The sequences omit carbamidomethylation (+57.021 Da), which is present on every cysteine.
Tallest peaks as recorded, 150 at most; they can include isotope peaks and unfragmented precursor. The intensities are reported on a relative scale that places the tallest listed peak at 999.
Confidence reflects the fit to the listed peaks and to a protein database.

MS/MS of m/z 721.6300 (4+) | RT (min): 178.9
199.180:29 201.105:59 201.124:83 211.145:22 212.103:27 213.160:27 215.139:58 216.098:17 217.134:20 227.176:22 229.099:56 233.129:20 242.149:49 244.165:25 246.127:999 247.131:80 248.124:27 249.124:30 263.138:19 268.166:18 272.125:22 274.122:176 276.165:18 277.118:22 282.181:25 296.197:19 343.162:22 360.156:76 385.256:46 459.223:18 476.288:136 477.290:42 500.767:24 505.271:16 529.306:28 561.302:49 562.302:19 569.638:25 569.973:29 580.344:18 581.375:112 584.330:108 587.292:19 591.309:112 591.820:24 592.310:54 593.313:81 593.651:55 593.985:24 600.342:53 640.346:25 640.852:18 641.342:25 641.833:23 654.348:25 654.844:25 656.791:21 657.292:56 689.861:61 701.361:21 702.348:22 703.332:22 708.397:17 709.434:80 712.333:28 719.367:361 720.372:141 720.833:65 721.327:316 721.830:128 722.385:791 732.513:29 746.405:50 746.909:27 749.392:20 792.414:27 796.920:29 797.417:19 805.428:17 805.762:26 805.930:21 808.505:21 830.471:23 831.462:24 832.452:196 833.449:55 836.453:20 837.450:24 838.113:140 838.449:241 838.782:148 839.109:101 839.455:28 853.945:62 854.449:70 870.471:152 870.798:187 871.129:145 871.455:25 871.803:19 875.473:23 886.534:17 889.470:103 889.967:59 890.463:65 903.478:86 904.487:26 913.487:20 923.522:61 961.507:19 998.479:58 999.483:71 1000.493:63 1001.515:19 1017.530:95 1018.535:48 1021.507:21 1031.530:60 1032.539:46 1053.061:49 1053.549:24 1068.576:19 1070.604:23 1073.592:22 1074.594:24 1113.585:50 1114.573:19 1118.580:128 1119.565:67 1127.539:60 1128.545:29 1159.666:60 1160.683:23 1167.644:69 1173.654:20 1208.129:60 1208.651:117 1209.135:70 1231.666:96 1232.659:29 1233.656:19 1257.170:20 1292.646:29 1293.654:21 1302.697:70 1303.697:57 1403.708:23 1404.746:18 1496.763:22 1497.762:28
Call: CIPPPNVTGSLHLGHALTNAIQDSLTR isolated at M+1 - moderate; or CIPPPN[+0.9840]VTGSLHLGHALTNAIQDSLTR - very low
The 1 Da shift has two readings: isotope or deamidation.
Source protein: Valine--tRNA ligase (VARS1, P26640)
Position in protein: 340-366
Protein's organism: Homo sapiens
Measured neutral mass: 2882.491 Da (M+1 peak)
Labelled peaks for the first candidate: {"246.127": "a2", "719.367": "y6", "838.449": "y24(3+) M+1", "832.452": "y7", "870.798": "y25(3+) M+1", "274.122": "b2", "870.471": "y25(3+)", "838.782": "y24(3+) M+2", "871.129": "y25(3+) M+2", "720.372": "y6 M+1", "838.113": "y24(3+)", "476.288": "y4", "1118.580": "y10", "591.309": "y5", "839.109": "y24(3+) M+3", "1231.666": "y11", "1017.530": "y9", "903.478": "y8", "201.124": "int VT", "247.131": "a2 M+1", "1302.697": "y12", "1119.565": "b11-17", "1208.129": "y23(2+)", "215.139": "int LT", "1303.697": "y12 M+1", "833.449": "y7 M+1", "592.310": "y5 M+1", "1053.061": "y20(2+)", "242.149": "int IQ", "1018.535": "y9 M+1", "477.290": "y4 M+1", "1232.659": "y11 M+1", "796.920": "y15-17(2+)", "1497.762": "y14 M+1", "212.103": "int PN", "904.487": "y8 M+1", "702.348": "y6-17", "211.145": "int IP", "1496.763": "y14", "805.930": "y15(2+) M+1", "701.361": "y6-18", "1233.656": "y11 M+2", "961.507": "precursor(3+)", "797.417": "y15-17(2+) M+1", "276.165": "y2", "805.428": "y15(2+)", "216.098": "int TN"}

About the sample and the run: organism=Homo sapiens. The sample: strain: OVISE; material: cultured cells; genotype: ARID1A mutant with tet-inducible wild-type ARID1A; treatment: doxycycline (ARID1A induction); dose: 1 µg/ml; time: 96 h; medium: RPMI 1640 with 10% fetal calf serum. Fragmentation | HCD.